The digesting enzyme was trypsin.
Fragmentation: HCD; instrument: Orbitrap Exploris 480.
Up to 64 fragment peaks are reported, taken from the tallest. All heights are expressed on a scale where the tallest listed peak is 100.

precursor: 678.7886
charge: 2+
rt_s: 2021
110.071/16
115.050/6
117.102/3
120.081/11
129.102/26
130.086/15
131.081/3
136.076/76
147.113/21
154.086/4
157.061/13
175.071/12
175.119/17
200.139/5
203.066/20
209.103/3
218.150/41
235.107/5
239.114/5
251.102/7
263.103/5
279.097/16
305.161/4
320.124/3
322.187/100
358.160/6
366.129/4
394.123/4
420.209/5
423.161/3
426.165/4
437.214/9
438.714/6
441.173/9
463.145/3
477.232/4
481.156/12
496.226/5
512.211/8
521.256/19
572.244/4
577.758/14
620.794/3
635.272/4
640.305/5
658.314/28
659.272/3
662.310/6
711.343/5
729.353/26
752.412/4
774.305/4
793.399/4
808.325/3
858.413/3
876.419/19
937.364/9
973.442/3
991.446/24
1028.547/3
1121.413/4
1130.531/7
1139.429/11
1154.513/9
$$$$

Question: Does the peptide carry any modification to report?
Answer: No, there is none to report.

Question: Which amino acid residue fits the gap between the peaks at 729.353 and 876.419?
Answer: gap=147.066; residue=phenylalanine (F); residue mass=147.068

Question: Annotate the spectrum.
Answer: y1 (147.113), y2 (218.150), y4 (420.209), y5 (521.256), y6 (658.314), y7 (729.353), y8 (876.419), y8^2 (438.714), y9 (991.446), y9^2 (496.226), y10 (1154.513), y10^2 (577.758), y11^2 (635.272), b2 (203.066), b3 (366.129), b4 (481.156), b8 (937.364), b10 (1139.429), y1-18 (129.102), y1-17 (130.086), y2-18 (200.139), y6-18 (640.305), y7-18 (711.343), y8-18 (858.413), y9-18 (973.442), b4-18 (463.145), b10-18 (1121.413), a2 (175.071), int AH (209.103), int DF-28 (235.107), int HT (239.114), int DY-28 (251.102), int DF (263.103), int DY (279.097), int DYD (394.123), int YDF (426.165), int HTSD (441.173), imm. H (110.071), imm. F (120.081), imm. Y (136.076)

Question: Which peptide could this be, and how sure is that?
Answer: SDYDFAHTSDAK
Posterior probability: 0.99
Lower-ranked matches: none in contention

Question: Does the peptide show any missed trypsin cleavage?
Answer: No site was missed.

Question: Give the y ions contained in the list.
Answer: y1, y2, y4, y5, y6, y7, y8, y9, y10 and y11.

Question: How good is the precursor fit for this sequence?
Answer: The computed m/z is 678.7888; the error is therefore -0.2 ppm.

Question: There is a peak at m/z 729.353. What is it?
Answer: Ion: y7. m/z: 729.353. Corresponds to the last 7 residues (AHTSDAK), charge 1+.